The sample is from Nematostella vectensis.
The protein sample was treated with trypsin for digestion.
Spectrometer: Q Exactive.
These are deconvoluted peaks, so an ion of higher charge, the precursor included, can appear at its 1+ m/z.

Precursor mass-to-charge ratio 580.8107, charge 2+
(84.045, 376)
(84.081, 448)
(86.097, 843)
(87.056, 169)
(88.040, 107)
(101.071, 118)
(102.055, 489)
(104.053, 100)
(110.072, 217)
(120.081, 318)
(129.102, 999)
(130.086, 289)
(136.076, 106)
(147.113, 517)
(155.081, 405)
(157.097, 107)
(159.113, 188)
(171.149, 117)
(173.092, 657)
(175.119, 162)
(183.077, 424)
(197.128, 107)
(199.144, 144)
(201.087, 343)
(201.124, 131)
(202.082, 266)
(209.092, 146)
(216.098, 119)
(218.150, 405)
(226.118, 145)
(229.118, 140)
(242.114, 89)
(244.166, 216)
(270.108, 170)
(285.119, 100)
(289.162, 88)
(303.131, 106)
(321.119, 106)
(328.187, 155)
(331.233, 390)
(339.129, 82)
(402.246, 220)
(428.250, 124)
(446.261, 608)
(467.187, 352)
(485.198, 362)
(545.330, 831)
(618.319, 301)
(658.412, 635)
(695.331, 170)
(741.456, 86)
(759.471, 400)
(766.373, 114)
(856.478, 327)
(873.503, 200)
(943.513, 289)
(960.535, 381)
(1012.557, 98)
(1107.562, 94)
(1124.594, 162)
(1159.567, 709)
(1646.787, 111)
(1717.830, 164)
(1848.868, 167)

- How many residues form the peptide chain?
  The peptide is 11 residues long.

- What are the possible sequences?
  EASNTLVDLAK
Chance of being right: 99%

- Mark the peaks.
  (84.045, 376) Imm-E-18
(84.081, 448) Imm-K-17
(86.097, 843) Imm-L/I
(87.056, 169) Imm-N
(88.040, 107) Imm-D
(101.071, 118) unassigned
(102.055, 489) a_1
(104.053, 100) unassigned
(110.072, 217) unassigned
(120.081, 318) unassigned
(129.102, 999) y_1-18
(130.086, 289) y_1-17
(136.076, 106) unassigned
(147.113, 517) y_1
(155.081, 405) unassigned
(157.097, 107) unassigned
(159.113, 188) unassigned
(171.149, 117) unassigned
(173.092, 657) a_2
(175.119, 162) unassigned
(183.077, 424) b_2-18
(197.128, 107) unassigned
(199.144, 144) unassigned
(201.087, 343) b_2
(201.124, 131) y_2-17
(202.082, 266) internal SN
(209.092, 146) unassigned
(216.098, 119) internal NT
(218.150, 405) y_2
(226.118, 145) unassigned
(229.118, 140) internal DL
(242.114, 89) unassigned
(244.166, 216) unassigned
(270.108, 170) b_3-18
(285.119, 100) internal SNT-18
(289.162, 88) unassigned
(303.131, 106) internal SNT
(321.119, 106) unassigned
(328.187, 155) internal LVD
(331.233, 390) y_3
(339.129, 82) unassigned
(402.246, 220) unassigned
(428.250, 124) y_4-18
(446.261, 608) y_4
(467.187, 352) unassigned
(485.198, 362) b_5-18
(545.330, 831) y_5
(618.319, 301) unassigned
(658.412, 635) y_6
(695.331, 170) unassigned
(741.456, 86) y_7-18
(759.471, 400) unassigned
(766.373, 114) unassigned
(856.478, 327) y_8-17
(873.503, 200) y_8
(943.513, 289) y_9-17
(960.535, 381) y_9
(1012.557, 98) unassigned
(1107.562, 94) unassigned
(1124.594, 162) unassigned
(1159.567, 709) unassigned
(1646.787, 111) unassigned
(1717.830, 164) unassigned
(1848.868, 167) unassigned

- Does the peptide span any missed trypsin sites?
  None were missed.